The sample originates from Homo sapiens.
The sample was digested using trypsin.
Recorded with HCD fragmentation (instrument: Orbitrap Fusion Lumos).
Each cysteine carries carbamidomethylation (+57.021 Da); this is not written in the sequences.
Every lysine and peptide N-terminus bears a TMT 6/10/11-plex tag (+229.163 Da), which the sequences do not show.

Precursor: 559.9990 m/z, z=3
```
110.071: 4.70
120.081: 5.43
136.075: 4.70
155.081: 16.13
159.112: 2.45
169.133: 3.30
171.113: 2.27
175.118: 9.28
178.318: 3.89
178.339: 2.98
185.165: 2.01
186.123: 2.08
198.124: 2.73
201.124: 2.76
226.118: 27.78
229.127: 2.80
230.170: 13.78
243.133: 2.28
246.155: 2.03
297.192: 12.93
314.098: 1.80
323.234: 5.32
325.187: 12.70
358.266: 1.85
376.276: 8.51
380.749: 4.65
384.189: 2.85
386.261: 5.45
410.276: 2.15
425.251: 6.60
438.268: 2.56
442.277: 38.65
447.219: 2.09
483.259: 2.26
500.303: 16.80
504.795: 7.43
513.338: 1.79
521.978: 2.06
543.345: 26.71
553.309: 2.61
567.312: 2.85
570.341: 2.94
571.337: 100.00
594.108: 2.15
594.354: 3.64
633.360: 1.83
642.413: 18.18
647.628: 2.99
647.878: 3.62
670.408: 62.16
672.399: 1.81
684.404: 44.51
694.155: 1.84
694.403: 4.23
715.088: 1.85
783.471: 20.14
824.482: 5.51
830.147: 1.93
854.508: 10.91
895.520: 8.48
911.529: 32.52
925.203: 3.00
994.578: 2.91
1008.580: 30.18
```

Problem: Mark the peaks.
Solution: 175.12 y1 | 246.16 y2 | 442.28 y4 | 684.40 y6 | 783.47 y7 | 854.51 y8 | 911.53 y9 | 1008.58 y10 | 504.80 y10++ | 386.26 b2 | 500.30 b4 | 571.34 b5 | 670.41 b6 | 824.48 b8 | 895.52 b9 | 994.58 b10 | 229.13 y2-NH3 | 425.25 y4-NH3 | 553.31 y5-H2O | 358.27 a2 | 543.35 a5 | 642.41 a6 | 155.08 int(PG) | 171.11 int(AV) | 226.12 int(PGA) | 243.13 int(LE) | 325.19 int(GAVP) | 438.27 int(PGAVL) | 567.31 int(PGAVLE) | 230.17 tag ion

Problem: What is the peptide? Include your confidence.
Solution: GVGGAVPGAVLEPVAR [99%]

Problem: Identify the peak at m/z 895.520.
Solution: The annotation at m/z 895.520 is b9, which stands for the first 9 residues (GVGGAVPGA), charge 1+.

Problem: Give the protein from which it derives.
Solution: Plakophilin-3 (PKP3, Q9Y446), residues 262 to 277.

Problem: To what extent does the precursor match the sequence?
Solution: With a calculated m/z of 559.9998, the error comes to -1.5 ppm.